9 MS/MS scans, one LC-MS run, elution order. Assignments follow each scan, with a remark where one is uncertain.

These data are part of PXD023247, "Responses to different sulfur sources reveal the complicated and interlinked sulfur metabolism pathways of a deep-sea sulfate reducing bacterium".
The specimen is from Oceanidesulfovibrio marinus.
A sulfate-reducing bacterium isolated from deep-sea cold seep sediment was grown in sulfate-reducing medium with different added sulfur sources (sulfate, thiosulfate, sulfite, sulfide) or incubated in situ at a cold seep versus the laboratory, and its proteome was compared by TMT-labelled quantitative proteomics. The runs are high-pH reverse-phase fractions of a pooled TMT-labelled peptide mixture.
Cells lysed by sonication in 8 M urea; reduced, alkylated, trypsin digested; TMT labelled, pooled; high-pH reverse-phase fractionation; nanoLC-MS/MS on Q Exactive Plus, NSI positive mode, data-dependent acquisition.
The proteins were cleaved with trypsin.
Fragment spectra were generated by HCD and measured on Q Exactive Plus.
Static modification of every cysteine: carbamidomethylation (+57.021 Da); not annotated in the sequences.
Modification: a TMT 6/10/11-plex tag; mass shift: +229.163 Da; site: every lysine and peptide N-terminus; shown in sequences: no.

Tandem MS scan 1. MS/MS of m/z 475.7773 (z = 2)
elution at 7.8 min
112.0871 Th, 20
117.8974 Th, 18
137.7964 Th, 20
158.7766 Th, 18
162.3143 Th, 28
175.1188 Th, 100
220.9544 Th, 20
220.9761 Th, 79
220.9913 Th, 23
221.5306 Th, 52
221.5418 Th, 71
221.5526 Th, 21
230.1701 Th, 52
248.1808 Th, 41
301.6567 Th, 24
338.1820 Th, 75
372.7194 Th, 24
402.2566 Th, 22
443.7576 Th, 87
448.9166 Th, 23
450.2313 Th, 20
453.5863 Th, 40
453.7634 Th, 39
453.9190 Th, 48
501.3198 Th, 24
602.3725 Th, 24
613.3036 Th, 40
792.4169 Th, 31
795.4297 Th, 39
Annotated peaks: 175.1188 = y1, 230.1701 = whole tag, 602.3725 = b4, 501.3198 = b3, 402.2566 = b2, 450.2313 = y4, 112.0871 = imm(R-NH3)
Call: TAVTSSR
Assignment confidence: 55%

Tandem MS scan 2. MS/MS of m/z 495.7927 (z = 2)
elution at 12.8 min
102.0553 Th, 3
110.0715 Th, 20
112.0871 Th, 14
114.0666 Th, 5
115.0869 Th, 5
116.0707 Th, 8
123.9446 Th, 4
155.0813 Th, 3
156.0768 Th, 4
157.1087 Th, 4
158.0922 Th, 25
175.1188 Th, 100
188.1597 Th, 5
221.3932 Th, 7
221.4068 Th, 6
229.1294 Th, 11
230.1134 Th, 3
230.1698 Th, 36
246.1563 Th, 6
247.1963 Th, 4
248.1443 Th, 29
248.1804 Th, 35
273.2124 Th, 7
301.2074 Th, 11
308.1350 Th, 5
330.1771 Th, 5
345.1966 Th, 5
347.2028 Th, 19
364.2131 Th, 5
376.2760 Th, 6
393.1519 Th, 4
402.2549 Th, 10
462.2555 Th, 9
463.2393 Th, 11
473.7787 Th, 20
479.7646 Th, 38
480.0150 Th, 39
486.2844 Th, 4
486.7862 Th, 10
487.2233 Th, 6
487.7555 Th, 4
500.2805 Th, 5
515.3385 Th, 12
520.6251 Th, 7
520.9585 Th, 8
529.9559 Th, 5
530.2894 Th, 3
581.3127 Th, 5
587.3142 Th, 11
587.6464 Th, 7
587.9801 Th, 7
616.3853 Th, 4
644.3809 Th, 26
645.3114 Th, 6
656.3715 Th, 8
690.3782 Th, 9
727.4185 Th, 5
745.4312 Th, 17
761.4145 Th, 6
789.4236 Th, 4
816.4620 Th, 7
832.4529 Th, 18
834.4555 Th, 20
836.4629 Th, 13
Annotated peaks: 175.1188 = y1, 230.1698 = whole tag, 644.3809 = b4, 158.0922 = y1-NH3, 347.2028 = y3, 745.4312 = b5, 112.0871 = imm(R-NH3), 515.3385 = b3, 301.2074 = b1, 229.1294 = y2-NH3, 486.7862 = prec-H2O^2, 402.2549 = b2, 690.3782 = y6, 273.2124 = a1, 816.4620 = b6, 246.1563 = y2, 330.1771 = y3-NH3, 727.4185 = b5-H2O, 157.1087 = y1-H2O, 616.3853 = a4, 230.1134 = y4-NH3^2, 102.0553 = imm(E)
Call: ATIETAR
Assignment confidence: 85%
Modified residues: only the fixed ones
Explained intensity: 45%
Protein: UDP-N-acetylmuramate--L-alanine ligase (murC, A0ABX6NFP6)
Organism: Oceanidesulfovibrio marinus

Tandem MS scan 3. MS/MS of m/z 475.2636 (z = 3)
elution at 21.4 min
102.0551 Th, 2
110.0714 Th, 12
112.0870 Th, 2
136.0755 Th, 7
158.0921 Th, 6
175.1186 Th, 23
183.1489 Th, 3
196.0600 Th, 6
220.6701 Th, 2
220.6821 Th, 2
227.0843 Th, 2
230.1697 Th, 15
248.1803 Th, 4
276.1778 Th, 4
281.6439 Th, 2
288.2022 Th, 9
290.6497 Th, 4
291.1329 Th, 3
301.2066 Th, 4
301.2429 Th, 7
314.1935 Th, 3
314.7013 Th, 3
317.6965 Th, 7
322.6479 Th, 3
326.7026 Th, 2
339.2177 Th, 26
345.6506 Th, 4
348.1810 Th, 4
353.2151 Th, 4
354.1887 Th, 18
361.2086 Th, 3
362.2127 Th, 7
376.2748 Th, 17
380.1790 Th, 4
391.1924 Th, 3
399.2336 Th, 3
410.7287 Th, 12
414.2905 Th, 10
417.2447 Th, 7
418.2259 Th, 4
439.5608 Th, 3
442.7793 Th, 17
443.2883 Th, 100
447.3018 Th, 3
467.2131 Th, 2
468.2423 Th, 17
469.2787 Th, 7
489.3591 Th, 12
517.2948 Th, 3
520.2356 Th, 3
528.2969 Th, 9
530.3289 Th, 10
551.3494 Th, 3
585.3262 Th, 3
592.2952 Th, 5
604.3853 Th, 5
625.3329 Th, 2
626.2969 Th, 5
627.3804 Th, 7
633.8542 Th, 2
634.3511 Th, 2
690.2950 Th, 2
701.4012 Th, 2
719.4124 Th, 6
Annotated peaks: 175.1186 = y1, 230.1697 = whole tag, 136.0755 = imm(Y), 158.0921 = y1-NH3, 520.2356 = y4, 314.7013 = b3^2, 517.2948 = b6^2, 391.1924 = y3, 112.0870 = imm(R-NH3), 625.3329 = b8^2, 102.0551 = imm(E)
Call: RLEYLESER
Assignment confidence: 90%
Modified residues: only the fixed ones
Explained intensity: 14%

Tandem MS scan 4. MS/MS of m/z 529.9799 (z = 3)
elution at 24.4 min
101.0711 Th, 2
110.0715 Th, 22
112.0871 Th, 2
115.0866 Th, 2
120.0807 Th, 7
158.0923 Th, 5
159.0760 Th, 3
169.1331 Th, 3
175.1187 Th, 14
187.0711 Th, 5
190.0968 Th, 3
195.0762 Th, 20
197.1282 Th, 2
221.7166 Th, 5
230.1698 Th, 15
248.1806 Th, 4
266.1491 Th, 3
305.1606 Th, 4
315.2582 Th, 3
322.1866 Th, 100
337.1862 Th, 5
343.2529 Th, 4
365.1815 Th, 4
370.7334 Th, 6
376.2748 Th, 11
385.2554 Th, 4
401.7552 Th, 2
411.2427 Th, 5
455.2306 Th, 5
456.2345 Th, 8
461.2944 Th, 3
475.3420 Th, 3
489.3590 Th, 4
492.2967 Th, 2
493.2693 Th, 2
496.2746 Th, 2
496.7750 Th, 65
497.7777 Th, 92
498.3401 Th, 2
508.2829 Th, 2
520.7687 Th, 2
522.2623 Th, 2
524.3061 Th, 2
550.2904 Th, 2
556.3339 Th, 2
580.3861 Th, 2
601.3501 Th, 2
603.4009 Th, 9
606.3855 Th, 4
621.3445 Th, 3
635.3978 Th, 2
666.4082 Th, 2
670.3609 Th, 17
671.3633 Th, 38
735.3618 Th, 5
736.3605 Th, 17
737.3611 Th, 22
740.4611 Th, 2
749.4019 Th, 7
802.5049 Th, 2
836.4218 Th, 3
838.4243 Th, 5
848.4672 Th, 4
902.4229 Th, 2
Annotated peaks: 110.0715 = imm(H), 230.1698 = whole tag, 376.2748 = y1, 603.4009 = y3, 749.4019 = b4, 370.7334 = y4^2, 848.4672 = b5, 489.3590 = y2, 621.3445 = b3, 524.3061 = prec-NH3^3, 493.2693 = b6^2, 492.2967 = b2, 550.2904 = b7^2, 740.4611 = y4, 101.0711 = imm(Q)
Call: YVEQVHNLK
Assignment confidence: 90%
Modified residues: only the fixed ones
Explained intensity: 15%
Protein: Phosphoenolpyruvate synthase (DQK91_06945, A0A6P1ZK04)
Organism: Oceanidesulfovibrio marinus

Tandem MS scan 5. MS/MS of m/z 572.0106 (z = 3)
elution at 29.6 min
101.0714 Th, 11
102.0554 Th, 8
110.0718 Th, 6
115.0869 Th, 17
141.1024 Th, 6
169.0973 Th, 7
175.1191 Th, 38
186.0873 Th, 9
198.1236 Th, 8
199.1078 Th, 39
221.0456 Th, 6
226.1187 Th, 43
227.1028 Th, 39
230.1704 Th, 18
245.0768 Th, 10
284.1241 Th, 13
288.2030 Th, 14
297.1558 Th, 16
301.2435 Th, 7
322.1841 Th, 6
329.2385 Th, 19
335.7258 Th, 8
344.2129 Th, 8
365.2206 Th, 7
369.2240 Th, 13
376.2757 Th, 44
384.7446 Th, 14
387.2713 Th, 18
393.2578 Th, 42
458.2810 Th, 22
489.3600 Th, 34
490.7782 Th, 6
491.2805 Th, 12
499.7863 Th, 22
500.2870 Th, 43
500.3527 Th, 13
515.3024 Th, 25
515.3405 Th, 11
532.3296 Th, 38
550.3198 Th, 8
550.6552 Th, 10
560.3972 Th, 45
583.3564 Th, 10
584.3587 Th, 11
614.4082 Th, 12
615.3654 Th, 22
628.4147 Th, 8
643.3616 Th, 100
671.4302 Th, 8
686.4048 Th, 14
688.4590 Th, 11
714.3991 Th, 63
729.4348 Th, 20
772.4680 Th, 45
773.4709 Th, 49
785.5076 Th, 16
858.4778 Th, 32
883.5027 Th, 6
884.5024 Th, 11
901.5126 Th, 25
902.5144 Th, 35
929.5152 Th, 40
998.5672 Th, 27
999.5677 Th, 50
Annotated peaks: -
Call: no reliable match

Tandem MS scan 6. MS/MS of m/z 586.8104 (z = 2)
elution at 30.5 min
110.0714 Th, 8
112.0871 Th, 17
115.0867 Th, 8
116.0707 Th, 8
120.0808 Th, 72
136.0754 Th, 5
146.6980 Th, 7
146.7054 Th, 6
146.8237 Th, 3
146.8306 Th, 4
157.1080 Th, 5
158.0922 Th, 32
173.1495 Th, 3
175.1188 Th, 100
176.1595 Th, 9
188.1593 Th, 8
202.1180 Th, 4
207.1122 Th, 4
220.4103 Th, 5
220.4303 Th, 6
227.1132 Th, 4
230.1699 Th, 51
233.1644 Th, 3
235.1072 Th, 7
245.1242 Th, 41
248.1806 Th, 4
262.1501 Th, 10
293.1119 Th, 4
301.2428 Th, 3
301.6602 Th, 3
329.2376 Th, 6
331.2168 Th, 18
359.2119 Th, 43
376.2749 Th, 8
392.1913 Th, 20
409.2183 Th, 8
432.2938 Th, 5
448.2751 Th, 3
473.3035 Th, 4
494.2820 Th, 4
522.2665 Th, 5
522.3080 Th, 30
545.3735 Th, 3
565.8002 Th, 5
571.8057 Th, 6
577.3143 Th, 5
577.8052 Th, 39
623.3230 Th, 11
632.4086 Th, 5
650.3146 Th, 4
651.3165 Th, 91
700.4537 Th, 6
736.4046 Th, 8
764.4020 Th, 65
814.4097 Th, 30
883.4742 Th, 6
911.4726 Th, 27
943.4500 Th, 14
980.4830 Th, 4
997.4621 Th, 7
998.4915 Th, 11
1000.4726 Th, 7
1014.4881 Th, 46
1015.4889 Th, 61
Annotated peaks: 175.1188 = y1, 651.3165 = b3, 120.0808 = imm(F), 764.4020 = b4, 230.1699 = whole tag, 359.2119 = b1, 245.1242 = y2-NH3, 577.8052 = prec-H2O^2, 158.0922 = y1-NH3, 522.3080 = y4, 814.4097 = y6, 911.4726 = b5, 392.1913 = y3-NH3, 331.2168 = a1, 112.0871 = imm(R-NH3), 623.3230 = a3, 998.4915 = b6, 262.1501 = y2, 736.4046 = a4, 409.2183 = y3, 235.1072 = int(FS), 883.4742 = a5, 136.0754 = imm(Y), 157.1080 = y1-H2O, 293.1119 = int(YE), 980.4830 = b6-H2O, 494.2820 = a2, 207.1122 = int(FS-CO)
Call: EYEIFSR
Assignment confidence: 99%
Modified residues: only the fixed ones
Explained intensity: 72%
Protein: 2-oxoacid:acceptor oxidoreductase subunit alpha (DQK91_11445, A0A6P1ZJ53)
Organism: Oceanidesulfovibrio marinus

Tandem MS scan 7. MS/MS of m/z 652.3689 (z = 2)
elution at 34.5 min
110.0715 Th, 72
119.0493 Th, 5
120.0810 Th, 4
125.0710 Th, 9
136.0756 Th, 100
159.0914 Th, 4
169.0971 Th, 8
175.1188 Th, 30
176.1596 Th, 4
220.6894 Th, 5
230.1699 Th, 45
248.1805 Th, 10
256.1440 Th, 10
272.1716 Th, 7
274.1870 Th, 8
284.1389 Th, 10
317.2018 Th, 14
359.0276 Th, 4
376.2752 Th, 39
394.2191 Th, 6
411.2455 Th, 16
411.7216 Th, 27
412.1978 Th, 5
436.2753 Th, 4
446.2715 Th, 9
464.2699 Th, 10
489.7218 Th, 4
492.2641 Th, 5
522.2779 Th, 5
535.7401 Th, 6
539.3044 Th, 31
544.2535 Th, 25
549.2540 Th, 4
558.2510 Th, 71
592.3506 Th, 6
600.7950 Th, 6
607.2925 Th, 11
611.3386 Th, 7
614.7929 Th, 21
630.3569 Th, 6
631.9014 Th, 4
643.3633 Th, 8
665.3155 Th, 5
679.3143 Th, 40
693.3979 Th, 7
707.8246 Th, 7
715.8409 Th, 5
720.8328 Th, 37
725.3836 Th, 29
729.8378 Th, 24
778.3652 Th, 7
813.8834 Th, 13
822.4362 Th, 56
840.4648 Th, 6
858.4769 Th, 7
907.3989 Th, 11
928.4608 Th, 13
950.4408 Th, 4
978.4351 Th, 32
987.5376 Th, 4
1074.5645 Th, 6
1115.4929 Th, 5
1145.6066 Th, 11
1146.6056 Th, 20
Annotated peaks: 230.1699 = whole tag, 376.2752 = y1, 317.2018 = b1, 928.4608 = b6, 464.2699 = b2, 643.3633 = prec-H2O^2, 693.3979 = y4, 611.3386 = b3, 840.4648 = y5, 592.3506 = y3, 120.0810 = imm(F), 987.5376 = y6, 436.2753 = a2
Call: SFFTTDK
Assignment confidence: 90%
Modified residues: only the fixed ones
Explained intensity: 16%

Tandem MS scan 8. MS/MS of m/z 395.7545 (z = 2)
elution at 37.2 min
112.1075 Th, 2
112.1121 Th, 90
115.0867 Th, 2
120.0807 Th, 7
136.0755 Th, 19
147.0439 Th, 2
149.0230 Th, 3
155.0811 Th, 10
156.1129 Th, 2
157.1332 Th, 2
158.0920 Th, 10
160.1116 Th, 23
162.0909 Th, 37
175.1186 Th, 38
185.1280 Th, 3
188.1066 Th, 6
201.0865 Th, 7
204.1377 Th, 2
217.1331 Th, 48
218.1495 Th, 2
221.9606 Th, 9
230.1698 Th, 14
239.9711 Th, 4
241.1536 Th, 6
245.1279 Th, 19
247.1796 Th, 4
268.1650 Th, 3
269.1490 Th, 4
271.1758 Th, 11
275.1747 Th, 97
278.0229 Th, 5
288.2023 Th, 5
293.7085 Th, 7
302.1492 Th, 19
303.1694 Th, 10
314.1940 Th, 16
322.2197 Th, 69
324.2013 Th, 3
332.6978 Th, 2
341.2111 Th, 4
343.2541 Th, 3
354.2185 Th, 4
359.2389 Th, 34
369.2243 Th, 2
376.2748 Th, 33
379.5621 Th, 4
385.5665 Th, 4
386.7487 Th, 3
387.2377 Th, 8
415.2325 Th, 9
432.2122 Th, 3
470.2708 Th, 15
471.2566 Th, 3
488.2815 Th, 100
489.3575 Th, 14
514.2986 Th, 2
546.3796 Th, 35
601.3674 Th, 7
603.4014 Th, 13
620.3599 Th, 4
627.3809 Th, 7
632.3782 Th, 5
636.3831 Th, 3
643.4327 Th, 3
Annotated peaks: -
Call: no confident match

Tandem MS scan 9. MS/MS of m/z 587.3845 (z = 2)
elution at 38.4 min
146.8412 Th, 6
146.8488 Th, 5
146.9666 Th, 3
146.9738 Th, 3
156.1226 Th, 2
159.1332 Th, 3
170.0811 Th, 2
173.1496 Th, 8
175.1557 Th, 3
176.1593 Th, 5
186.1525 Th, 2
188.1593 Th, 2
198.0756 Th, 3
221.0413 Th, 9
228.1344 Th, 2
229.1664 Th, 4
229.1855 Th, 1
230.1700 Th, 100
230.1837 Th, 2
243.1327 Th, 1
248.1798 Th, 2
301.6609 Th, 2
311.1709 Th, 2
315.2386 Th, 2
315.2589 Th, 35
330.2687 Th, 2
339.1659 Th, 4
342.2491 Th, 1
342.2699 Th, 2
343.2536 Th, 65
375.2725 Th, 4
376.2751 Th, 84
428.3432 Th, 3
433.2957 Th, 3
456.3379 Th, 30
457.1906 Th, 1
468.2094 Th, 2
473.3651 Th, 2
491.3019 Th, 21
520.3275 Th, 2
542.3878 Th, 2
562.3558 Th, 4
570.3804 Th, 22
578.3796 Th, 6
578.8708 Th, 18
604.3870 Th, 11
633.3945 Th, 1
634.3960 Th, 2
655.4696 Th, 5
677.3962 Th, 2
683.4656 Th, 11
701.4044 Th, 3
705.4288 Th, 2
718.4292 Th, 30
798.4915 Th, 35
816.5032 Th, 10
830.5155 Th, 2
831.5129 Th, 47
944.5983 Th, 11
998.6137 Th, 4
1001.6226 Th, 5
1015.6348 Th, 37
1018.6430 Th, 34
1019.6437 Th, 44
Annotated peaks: -
Call: unidentified